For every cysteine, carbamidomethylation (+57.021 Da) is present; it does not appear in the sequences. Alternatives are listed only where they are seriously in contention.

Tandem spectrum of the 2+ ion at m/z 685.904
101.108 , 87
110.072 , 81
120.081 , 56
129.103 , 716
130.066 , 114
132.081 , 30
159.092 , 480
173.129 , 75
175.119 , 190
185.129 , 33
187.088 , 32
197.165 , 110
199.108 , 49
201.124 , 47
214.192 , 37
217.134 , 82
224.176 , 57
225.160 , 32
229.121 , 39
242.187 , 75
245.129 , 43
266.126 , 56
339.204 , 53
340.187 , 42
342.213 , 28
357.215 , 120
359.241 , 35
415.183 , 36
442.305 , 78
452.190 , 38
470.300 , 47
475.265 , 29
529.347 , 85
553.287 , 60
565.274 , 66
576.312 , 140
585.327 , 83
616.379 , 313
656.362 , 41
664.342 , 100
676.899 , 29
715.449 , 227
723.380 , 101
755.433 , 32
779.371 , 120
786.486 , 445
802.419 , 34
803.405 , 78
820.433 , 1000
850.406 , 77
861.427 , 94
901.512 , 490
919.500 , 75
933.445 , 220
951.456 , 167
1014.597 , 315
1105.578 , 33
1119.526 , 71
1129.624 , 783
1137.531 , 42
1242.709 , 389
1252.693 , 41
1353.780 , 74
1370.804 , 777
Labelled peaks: y1 175.12; y3 359.24; y5 529.35; y6 616.38; y7 715.45; y8 786.49; y9 901.51; y10 1014.60; y11 1129.62; y12 1242.71; b2 242.19; b3 357.22; b4 470.30; b5 585.33; b6 656.36; b7 755.43; y3-NH3 342.21; b2-H2O 224.18; b2-NH3 225.16; b3-H2O 339.20; b3-NH3 340.19; a1 101.11; a2 214.19; a4 442.31; parent-H2O(2+) 676.90; parent 1370.80; internal LA 185.13; internal LD-CO 201.12; internal LD 229.12; internal DLDA 415.18
Matches:
  KLDLDAVSGILAR (very high, 99%)
Modified residues: none | Chemical formula: C60H107N17O19 | Theoretical neutral mass: 1369.7929 Da | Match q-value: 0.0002 | Protein match: ATP-dependent 6-phosphofructokinase (pfp, A0ABY3YYY4) | Position in protein: 51-63 | Taxon: Streptomyces rimosus | Measured neutral mass: 1369.793 Da | Stretches of unproven order: G9-I10, L11-A12

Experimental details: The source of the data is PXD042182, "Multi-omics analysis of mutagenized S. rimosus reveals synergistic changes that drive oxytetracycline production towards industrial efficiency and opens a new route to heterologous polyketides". Organism(s): Streptomyces rimosus subsp. rimosus. Sample details: material: cells. Peptides were produced with trypsin as the protease. Instrument for these spectra: Q Exactive HF. These are deconvoluted peaks, so an ion of higher charge, the precursor included, can appear at its 1+ m/z.